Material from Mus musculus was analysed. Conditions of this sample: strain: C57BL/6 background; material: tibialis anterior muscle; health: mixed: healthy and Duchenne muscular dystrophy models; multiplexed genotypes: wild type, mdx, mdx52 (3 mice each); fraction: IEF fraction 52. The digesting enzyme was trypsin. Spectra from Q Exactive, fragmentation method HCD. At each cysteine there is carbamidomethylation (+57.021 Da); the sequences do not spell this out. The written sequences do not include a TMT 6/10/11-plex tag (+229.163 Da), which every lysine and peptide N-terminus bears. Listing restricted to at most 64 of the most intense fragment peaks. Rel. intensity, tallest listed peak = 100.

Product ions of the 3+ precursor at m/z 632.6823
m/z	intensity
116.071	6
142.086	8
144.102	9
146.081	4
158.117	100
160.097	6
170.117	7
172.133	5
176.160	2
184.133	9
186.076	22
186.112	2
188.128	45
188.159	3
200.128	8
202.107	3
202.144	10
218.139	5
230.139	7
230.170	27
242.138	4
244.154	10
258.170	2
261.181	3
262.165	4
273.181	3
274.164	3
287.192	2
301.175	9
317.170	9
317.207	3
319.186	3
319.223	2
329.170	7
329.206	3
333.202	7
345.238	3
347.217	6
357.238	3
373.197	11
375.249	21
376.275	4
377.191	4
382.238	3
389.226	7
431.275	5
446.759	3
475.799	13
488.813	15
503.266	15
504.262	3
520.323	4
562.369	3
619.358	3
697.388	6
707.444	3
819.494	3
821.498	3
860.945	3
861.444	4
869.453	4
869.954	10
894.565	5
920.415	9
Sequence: GTDSQSDKENK
Conf.: 0.50
Alternative assignments: none close
Neutral mass: 1895.025 Da
Marked peaks: cleaved tag 230.170, y4++ 488.813, b3 503.266, y3-H2O++ 301.175, b7 920.415, y8++ 697.388, y1 376.275, y3 619.358, b1 287.192